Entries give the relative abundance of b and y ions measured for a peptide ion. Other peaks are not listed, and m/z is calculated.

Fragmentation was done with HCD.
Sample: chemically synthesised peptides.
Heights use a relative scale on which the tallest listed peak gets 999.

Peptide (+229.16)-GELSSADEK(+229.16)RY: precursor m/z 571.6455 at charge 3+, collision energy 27
182.0812 100 y1
338.1823 20 y2
348.2237 460 y3(2+)
412.7450 999 y4(2+)
416.2343 80 b2
470.2585 50 y5(2+)
505.7770 30 y6(2+)
529.3184 50 b3
549.2931 50 y7(2+)
592.8091 40 y8(2+)
616.3503 70 b4
649.3511 210 y9(2+)
688.3771 110 b9(2+)
703.3824 80 b5
713.8724 30 y10(2+)
774.4195 60 b6
889.4465 609 b7
1018.4890 200 b8

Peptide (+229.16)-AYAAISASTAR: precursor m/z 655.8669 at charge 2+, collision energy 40
175.1190 999 y1
246.1561 60 y2
301.2073 300 b1
347.2037 30 y3
434.2358 30 y4
464.2707 170 b2
505.2729 40 y5
535.3077 230 b3
592.3049 70 y6
606.3448 480 b4
705.3890 30 y7
719.4290 180 b5
776.4261 80 y8
806.4610 110 b6
847.4632 100 y9
877.4981 40 b7
964.5301 20 b8
1010.5266 110 y10

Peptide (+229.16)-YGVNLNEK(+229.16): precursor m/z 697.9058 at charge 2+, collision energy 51
376.2757 270 y1
393.2336 679 b1
450.2550 999 b2
505.3183 100 y2
549.3234 300 b3
619.3613 90 y3
663.3663 350 b4
732.4453 30 y4
776.4504 30 b5
846.4882 10 y5
890.4933 20 b6

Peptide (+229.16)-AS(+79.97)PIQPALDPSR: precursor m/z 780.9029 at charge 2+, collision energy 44
175.1190 360 y1
262.1510 40 y2
301.2073 180 b1
359.2037 999 y3
468.2057 10 b2
678.3425 10 b4
755.4046 30 y7
1093.6000 30 y10

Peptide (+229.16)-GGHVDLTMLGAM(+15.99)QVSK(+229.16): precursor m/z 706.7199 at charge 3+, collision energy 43
241.1397 180 b3(2+)
287.1917 20 b1
290.6739 70 b4(2+)
344.2131 70 b2
348.1873 999 b5(2+)
376.2757 220 y1
404.7294 170 b6(2+)
455.2532 160 b7(2+)
463.3078 470 y2
481.2720 380 b3
520.7734 30 b8(2+)
562.3762 180 y3
580.3405 90 b4
605.8262 20 b10(2+)
641.3448 10 b11(2+)
690.4348 80 y4
695.3674 240 b5
808.4515 60 b6
909.4991 50 b7
1040.5397 10 b8

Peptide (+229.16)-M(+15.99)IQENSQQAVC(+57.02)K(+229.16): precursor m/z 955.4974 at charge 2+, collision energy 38
376.2757 539 y1
377.2056 390 b1
490.2897 110 b2
536.3064 999 y2
618.3483 110 b3
635.3748 500 y3
706.4119 490 y4
747.3909 50 b4
834.4705 300 y5
861.4338 50 b5
948.4658 100 b6
962.5291 170 y6
1049.5610 210 y7
1163.6040 190 y8
1275.6201 70 b9
1292.6466 140 y9
1420.7052 120 y10
1533.7893 60 y11

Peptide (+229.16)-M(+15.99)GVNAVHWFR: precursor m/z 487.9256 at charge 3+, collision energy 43
175.1190 659 y1
322.1874 440 y2
323.1664 380 y4(2+)
372.7007 20 y5(2+)
377.2056 200 b1
434.2271 390 b2
508.2667 999 y3
533.2955 270 b3
645.3256 919 y4
647.3384 500 b4
718.3755 150 b5
744.3940 150 y5
815.4311 70 y6
817.4440 30 b6
929.4741 70 y7
1085.5640 20 y9